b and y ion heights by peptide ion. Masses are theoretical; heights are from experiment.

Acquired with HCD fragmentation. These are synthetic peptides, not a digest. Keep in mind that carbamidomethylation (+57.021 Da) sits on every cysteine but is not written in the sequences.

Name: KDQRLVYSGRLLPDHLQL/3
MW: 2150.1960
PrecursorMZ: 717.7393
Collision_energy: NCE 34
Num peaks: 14
132.102 3 y1
244.129 3 b2
260.160 8 y2
510.303 2 y4
528.289 1 b4
602.333 5 b10 2+
658.875 1 b11 2+
715.417 9 b12 2+
722.383 2 y6
763.944 1 b13 2+
812.464 3 y14 2+
821.457 100 b14 2+
889.987 26 b15 2+
946.529 7 b16 2+

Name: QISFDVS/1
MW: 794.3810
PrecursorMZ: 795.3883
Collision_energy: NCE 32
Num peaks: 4
242.150 100 b2
329.182 58 b3
467.214 18 y4
591.277 28 b5

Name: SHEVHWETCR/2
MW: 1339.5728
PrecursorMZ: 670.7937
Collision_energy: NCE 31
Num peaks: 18
175.119 8 y1
225.098 99 b2
335.150 5 y2
354.141 95 b3
436.197 21 y3
444.693 15 y6 2+
453.209 44 b4
494.227 2 y7 2+
558.748 14 y8 2+
565.240 25 y4
590.268 17 b5
627.278 27 y9 2+
751.319 69 y5
776.347 7 b6
888.378 100 y6
905.390 7 b7
987.447 65 y7
1116.489 71 y8

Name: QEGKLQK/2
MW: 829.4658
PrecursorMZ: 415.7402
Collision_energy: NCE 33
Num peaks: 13
147.113 100 y1
258.108 9 b2
275.171 39 y2
287.190 26 y5 2+
315.130 9 b3
342.687 31 b6 2+
351.711 2 y6 2+
388.255 58 y3
516.350 9 y4
556.309 28 b5
573.372 80 y5
684.367 17 b6
702.414 20 y6

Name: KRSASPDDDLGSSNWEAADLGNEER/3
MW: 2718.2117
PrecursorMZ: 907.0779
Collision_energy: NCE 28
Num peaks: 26
175.119 27 y1
304.162 12 y2
486.723 19 b9 2+
530.305 13 b5
543.265 19 b10 2+
547.247 11 y4
571.775 10 b11 2+
604.269 64 y5
615.291 15 b12 2+
658.807 15 b13 2+
715.829 29 b14 2+
717.353 50 y6
808.869 42 b15 2+
832.380 57 y7
857.411 18 b8
873.390 48 b16 2+
903.417 66 y8
908.908 37 b17 2+
944.427 12 b18 2+
972.438 18 b9
974.454 100 y9
1001.940 23 b19 2+
1058.483 17 b20 2+
1103.496 59 y10
1229.576 10 b12
1289.576 15 y11

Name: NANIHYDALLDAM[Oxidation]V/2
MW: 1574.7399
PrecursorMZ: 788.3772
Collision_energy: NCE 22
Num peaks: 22
118.086 2 y1
186.087 3 b2
265.122 95 y2
336.159 35 y3
413.214 5 b4
451.186 35 y4
506.746 6 b9 2+
550.273 8 b5
563.288 10 b10 2+
564.270 30 y5
620.801 70 b11 2+
656.320 88 b12 2+
677.354 8 y6
713.337 7 b6
729.838 100 b13 2+
748.391 5 y7
828.363 11 b7
899.401 16 b8
1012.485 57 b9
1125.569 72 b10
1240.596 40 b11
1311.633 51 b12

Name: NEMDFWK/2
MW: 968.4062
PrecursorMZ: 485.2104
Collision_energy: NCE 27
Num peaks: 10
147.113 18 y1
244.093 32 b2
333.192 24 y2
363.668 2 y5 2+
375.133 4 b3
480.261 23 y3
490.160 2 b4
595.287 58 y4
726.328 100 y5
855.371 16 y6

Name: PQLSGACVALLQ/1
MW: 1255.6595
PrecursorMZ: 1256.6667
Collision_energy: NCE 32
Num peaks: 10
226.119 72 b2
339.203 67 b3
426.235 41 b4
483.256 18 b5
554.293 68 b6
714.324 67 b7
813.392 74 b8
884.429 100 b9
997.514 80 b10
1110.598 21 b11

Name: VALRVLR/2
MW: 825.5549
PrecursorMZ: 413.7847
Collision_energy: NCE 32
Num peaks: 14
171.113 49 b2
175.119 100 y1
270.187 3 b5 2+
272.190 4 y4 2+
284.197 3 b3
288.203 9 y2
328.732 16 y5 2+
364.250 26 y6 2+
387.271 33 y3
440.298 25 b4
539.366 23 b5
652.450 42 b6
656.457 4 y5
727.494 6 y6

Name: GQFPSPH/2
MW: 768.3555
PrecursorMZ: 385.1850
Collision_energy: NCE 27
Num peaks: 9
156.077 87 y1
186.087 100 b2
219.111 11 y4 2+
253.130 67 y2
292.645 14 y5 2+
333.156 14 b3
340.162 14 y3
437.214 78 y4
584.283 88 y5